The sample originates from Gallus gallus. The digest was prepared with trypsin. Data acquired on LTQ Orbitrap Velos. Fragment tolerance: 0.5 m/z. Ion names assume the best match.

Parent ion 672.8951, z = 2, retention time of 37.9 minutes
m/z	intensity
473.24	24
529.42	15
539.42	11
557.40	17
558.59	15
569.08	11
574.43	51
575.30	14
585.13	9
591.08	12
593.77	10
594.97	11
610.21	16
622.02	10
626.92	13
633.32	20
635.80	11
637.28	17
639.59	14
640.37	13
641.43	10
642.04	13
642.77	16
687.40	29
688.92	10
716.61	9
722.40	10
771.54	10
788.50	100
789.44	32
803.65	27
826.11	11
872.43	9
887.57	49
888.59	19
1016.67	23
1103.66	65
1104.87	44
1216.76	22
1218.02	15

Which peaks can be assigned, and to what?
* 473.24 = y4
* 574.43 = y5
* 687.40 = y6
* 788.50 = y7
* 887.57 = y8
* 1016.67 = y9
* 1103.66 = y10
* 1216.76 = y11
* 557.40 = b5
* 771.54 = b7
* 872.43 = b8
* 539.42 = b5-H2O
* 529.42 = a5
* 575.30 = y5 13C
* 789.44 = y7 13C
* 888.59 = y8 13C

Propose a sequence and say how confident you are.
1) KISEVTLTGQIR | 0.99

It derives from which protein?
Apolipoprotein B (APOB, A0A8V0XV56), residues 1092 to 1103.

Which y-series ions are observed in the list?
y4, y5, y6, y7, y8, y9, y10 and y11.